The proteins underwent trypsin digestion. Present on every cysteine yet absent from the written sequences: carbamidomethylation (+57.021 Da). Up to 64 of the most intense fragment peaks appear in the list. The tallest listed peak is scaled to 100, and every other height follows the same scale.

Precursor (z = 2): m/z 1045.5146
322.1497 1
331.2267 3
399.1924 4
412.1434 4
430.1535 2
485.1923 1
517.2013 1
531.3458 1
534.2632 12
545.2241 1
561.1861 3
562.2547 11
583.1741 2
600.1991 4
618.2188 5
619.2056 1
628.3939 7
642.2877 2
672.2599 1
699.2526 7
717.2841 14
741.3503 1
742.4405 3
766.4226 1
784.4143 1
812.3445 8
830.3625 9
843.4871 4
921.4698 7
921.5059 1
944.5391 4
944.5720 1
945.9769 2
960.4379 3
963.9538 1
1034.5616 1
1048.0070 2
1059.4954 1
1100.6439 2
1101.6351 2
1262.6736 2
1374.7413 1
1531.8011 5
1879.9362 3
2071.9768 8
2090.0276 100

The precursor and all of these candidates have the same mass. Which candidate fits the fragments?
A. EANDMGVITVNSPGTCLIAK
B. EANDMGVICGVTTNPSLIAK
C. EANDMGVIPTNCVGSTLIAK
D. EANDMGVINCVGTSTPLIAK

B (EANDMGVICGVTTNPSLIAK). The matched b and y ions number 4 for A, 10 for B, 4 for C and 4 for D.

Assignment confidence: very strong
Fragment ions: {"y3": 331.2267, "y5": 531.3458, "y6": 628.3939, "y7": 742.4405, "y8": 843.4871, "y9": 944.5391, "y11": 1100.6439, "b4": 430.1535, "b5": 561.1861, "b6": 618.2188, "b7": 717.2841, "b8": 830.3625, "b4-H2O": 412.1434, "b6-H2O": 600.1991, "b8-H2O": 812.3445}